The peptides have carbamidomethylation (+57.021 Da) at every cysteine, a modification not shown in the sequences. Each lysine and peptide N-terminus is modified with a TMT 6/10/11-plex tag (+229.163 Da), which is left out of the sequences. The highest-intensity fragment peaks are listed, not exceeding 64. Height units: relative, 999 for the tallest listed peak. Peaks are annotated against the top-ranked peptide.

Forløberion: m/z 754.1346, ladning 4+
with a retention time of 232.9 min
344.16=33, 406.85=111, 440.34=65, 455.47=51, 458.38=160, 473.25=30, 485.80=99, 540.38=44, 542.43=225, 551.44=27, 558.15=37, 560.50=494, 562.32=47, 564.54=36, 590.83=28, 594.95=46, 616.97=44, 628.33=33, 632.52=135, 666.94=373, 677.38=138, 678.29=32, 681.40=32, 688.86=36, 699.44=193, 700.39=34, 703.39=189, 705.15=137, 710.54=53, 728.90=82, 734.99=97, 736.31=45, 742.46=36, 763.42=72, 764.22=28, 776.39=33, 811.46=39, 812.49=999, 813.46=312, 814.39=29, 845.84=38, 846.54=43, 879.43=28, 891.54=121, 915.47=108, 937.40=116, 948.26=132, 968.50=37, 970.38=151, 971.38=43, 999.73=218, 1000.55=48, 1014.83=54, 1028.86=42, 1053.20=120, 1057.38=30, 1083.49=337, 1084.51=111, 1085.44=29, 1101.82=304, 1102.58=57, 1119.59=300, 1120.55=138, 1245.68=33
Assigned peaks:
y2 +KW	562.32
y3 +D	677.38
y7	1119.59
y7 2+	560.50
y8 2+ +L	616.97
y12 2+	811.46
y17 2+	1101.82
b4	628.33
b5 +A	699.44
b6 +L	812.49
b6 2+	406.85
b10 2+	632.52
b16 2+	948.26
b5-H2O	681.40
b10-H2O	1245.68
y16 2+ or b18-H2O 2+	1053.20
y3 13C	678.29
b5 13C	700.39
b6 13C	813.46
y7 13C	1120.55
Top hit: AIVDALPPPCESACALPMDVDKW (prob. 0.99)
Chemical formula: C128[13C]8H215N29[15N]2O39S3 | Observed mass: 3012.509 Da

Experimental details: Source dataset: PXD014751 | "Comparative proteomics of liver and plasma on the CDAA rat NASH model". This sample is of Rattus norvegicus origin. The sample: strain: Han Wistar (RjHan:WI); time: 12 weeks on diet; diet: CDAA and CSAA animals mixed in one TMT plex. The proteins had been digested by trypsin. The instrument was Orbitrap Fusion Lumos, and the fragmentation method was CID. Fragment tolerance: 0.5 m/z.